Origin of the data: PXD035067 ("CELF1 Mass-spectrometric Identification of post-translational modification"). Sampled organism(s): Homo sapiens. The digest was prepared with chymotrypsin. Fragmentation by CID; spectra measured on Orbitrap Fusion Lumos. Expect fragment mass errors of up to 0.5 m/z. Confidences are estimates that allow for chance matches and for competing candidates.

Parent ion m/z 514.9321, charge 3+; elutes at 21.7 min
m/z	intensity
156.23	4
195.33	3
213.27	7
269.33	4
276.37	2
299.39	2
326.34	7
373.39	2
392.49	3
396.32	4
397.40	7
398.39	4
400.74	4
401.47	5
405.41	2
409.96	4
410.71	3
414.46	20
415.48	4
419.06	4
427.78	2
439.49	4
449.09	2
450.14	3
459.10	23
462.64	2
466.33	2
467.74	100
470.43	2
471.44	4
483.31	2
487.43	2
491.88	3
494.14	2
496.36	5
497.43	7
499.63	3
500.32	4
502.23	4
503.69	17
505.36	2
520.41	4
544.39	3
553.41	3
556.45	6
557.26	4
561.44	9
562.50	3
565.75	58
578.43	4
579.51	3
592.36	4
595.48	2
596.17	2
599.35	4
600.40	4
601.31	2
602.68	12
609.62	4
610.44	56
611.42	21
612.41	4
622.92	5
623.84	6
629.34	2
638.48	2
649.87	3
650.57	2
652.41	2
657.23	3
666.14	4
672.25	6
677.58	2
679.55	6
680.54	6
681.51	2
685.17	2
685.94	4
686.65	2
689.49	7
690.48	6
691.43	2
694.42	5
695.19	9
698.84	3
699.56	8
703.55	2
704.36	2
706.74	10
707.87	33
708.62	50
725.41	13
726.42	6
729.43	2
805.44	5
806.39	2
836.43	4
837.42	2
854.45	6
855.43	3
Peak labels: 156.23 y1; 213.27 y2; 326.34 y3; 553.41 y5; 610.44 y6; 725.41 y7; 854.45 y8; 565.75 y10^2; 707.87 y13^2; 299.39 b3; 414.46 b4; 561.44 b5; 689.49 b6; 415.48 b4 iso1; 562.50 b5 iso1; 611.42 y6 iso1; 726.42 y7 iso1; 855.43 y8 iso1
Assignment: KGIDFKEDGNILGH (confident)
PTMs: none
Chemical formula: C68H107N19O22
Theoretical neutral mass: 1541.7838 Da
Precursor mass error: -6.0 ppm
Explained intensity: 36%
Bonds covered: 11 of 13
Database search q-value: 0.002
Source protein: Green fluorescent protein (GFP, P42212)
Organism: Aequorea victoria
Termini: one end was not made by the enzyme